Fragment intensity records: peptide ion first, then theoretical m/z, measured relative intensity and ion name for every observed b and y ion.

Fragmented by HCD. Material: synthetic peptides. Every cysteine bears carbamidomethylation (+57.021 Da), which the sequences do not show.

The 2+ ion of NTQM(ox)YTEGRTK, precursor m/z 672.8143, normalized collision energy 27
(147.113,1581) y1
(216.098,4143) b2
(248.160,1967) y2
(344.156,3120) b3
(404.262,608) y3
(461.283,6758) y4
(491.192,4348) b4
(501.240,1220) y8^2+
(549.238,623) b9^2+
(565.269,10000) y9^2+
(590.326,3438) y5
(599.761,648) b10^2+
(615.793,8594) y10^2+
(654.255,897) b5
(691.373,9517) y6
(755.303,622) b6
(854.437,9805) y7
(884.345,620) b7
(1001.472,8154) y8
(1097.468,1104) b9
(1129.531,3926) y9
(1198.516,1003) b10

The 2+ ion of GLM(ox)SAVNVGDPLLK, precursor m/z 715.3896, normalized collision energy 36
(147.113,1044) y1
(171.113,1296) b2
(260.197,2091) y2
(318.148,953) b3
(373.281,532) y3
(405.180,284) b4
(470.334,10000) y4
(476.217,299) b5
(575.286,226) b6
(585.361,323) y5
(642.382,2180) y6
(741.451,1097) y7
(855.493,2460) y8
(954.562,2037) y9
(1025.599,713) y10
(1112.631,1317) y11

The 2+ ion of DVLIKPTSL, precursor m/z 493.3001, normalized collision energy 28
(132.102,1632) y1
(215.103,9966) b2
(219.134,1086) y2
(320.182,215) y3
(328.187,3992) b3
(386.252,1586) y7^2+
(417.234,9204) y4
(441.271,706) b4
(545.329,8950) y5
(569.366,69) b5
(658.413,7578) y6
(767.466,282) b7
(771.497,10000) y7
(854.498,388) b8

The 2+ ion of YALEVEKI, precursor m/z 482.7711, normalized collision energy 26
(132.102,2211) y1
(235.108,7407) b2
(260.197,1415) y2
(348.192,1285) b3
(365.721,1186) y6^2+
(389.239,948) y3
(488.308,2186) y4
(576.303,382) b5
(617.350,3477) y5
(730.435,10000) y6
(801.472,4277) y7
(833.440,1055) b7

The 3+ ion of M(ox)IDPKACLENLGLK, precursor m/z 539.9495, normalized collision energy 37
(147.113,5020) y1
(260.197,1874) y2
(261.127,1947) b2
(317.218,4260) y3
(376.154,1987) b3
(430.302,2290) y4
(544.345,3440) y5
(573.321,3635) y10^2+
(621.847,10000) y11^2+
(672.339,120) b6
(673.388,4382) y6
(679.361,113) y12^2+
(786.472,3625) y7
(832.369,157) b7
(946.503,4058) y8
(1017.540,8340) y9
(1145.635,750) y10
(1242.688,177) y11

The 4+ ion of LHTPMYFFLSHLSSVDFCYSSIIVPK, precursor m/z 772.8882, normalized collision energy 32
(147.113,1163) y1
(244.166,10000) y2
(251.150,7686) b2
(343.234,2133) y3
(352.198,5898) b3
(445.715,105) b7^2+
(453.768,187) y8^2+
(456.318,1015) y4
(533.784,312) y9^2+
(569.402,583) y5
(580.291,296) b5
(607.318,66) y10^2+
(656.434,1694) y6
(664.831,90) y11^2+
(674.998,68) b17^3+
(687.837,273) b11^2+
(728.341,128) b18^3+
(743.466,4111) y7
(787.895,399) b13^2+
(831.411,459) b14^2+
(857.940,117) y15^2+
(880.945,630) b15^2+
(890.423,396) b7
(906.529,3464) y8
(938.459,2825) b16^2+
(1011.993,1014) b17^2+
(1037.491,642) b8
(1066.560,650) y9
(1092.008,570) b18^2+
(1150.575,189) b9
(1213.629,63) y10
(1237.607,312) b10
(1260.572,59) b21^2+
(1374.666,58) b11
(1487.750,73) b12

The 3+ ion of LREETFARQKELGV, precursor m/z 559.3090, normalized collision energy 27
(118.086,1539) y1
(175.108,4419) y2
(288.192,1448) y3
(399.235,521) b3
(415.248,342) y7^2+
(502.270,1090) b8^2+
(528.278,1454) b4
(566.299,1456) b9^2+
(574.825,3713) y10^2+
(629.325,994) b5
(630.346,3193) b10^2+
(639.346,626) y11^2+
(694.868,10000) b11^2+
(703.867,874) y12^2+
(751.410,6616) b12^2+
(776.394,407) b6
(779.920,3140) b13^2+
(847.431,319) b7

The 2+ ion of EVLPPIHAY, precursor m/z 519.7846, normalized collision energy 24
(182.081,135) y1
(229.118,3164) b2
(253.118,97) y2
(300.661,35) y5^2+
(342.202,1313) b3
(349.187,8169) y6^2+
(390.177,282) y3
(405.729,2180) y7^2+
(429.248,13) b8^2+
(439.255,35) b4
(455.263,14) y8^2+
(503.261,42) y4
(600.314,1775) y5
(649.392,17) b6
(697.367,10000) y6
(786.451,35) b7
(810.451,1836) y7
(857.488,27) b8

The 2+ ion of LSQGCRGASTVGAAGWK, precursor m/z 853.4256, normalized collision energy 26
(147.113,4141) y1
(333.192,6743) y2
(390.214,9873) y3
(461.251,6162) y4
(532.288,1493) y5
(589.309,7495) y6
(658.822,2964) b14^2+
(687.333,6470) b15^2+
(688.378,1741) y7
(702.335,1096) b6
(753.368,1426) y15^2+
(780.373,7139) b16^2+
(796.884,1432) y16^2+
(830.394,3459) b8
(876.457,1368) y9
(1004.516,1284) y11
(1018.473,1296) b10
(1117.542,7251) b11
(1174.563,1469) b12
(1245.600,4226) b13
(1316.638,7666) b14
(1373.659,10000) b15
(1559.738,3218) b16

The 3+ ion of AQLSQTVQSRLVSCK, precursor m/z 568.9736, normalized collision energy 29
(147.113,233) y1
(200.103,4370) b2
(307.143,325) y2
(313.187,597) b3
(394.175,850) y3
(400.219,69) b4
(425.234,132) y7^2+
(489.263,374) y8^2+
(493.244,118) y4
(528.278,120) b5
(538.798,593) y9^2+
(589.322,1436) y10^2+
(606.328,59) y5
(653.351,1587) y11^2+
(696.867,7168) y12^2+
(753.409,10000) y13^2+
(817.438,43) y14^2+
(849.461,201) y7
(977.520,502) y8
(1076.588,201) y9
(1177.636,350) y10